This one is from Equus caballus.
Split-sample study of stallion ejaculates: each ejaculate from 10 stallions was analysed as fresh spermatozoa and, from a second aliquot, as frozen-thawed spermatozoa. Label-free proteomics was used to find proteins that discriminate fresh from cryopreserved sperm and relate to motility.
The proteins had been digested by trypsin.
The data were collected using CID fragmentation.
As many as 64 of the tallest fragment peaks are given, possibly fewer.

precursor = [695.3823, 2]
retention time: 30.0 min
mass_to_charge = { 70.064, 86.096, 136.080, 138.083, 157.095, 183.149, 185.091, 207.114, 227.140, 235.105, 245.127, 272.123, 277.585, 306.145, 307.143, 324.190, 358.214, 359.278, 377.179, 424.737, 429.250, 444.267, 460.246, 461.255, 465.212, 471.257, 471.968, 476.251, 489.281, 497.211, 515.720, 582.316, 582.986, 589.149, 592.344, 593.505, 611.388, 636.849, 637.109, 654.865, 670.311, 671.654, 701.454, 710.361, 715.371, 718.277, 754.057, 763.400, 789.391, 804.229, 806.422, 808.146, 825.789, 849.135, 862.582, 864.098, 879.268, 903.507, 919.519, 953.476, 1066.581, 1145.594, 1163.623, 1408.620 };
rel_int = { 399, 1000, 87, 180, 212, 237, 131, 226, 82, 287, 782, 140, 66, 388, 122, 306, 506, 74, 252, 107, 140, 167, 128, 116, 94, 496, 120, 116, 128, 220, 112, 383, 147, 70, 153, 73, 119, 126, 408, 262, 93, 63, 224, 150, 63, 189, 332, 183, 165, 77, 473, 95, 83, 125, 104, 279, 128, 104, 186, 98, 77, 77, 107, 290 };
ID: [+42.0106]-ALPFLPGYSLNR (probable)
Modified residues: acetylation on the N-terminus
Elemental formula: C66H100N16O17
Monoisotopic mass: 1388.7452 Da
Bonds covered: 5 of 11
Protein match: EF-hand domain-containing family member C2 (EFHC2, A0A3Q2HWK3)
Location: 2-13
Species: Equus caballus
Measured neutral mass: 1388.750 Da
Annotation: 86.096: imm. L/I, 358.214: LPF internal, 471.257: b4, 806.422: y7, 70.064: imm. P, 582.316: y10++, 324.190: b3, 789.391: y7-NH3, 460.246: y8++, 489.281: y4, 1163.623: y10, 227.140: b2, 1145.594: y10-H2O, 1066.581: y9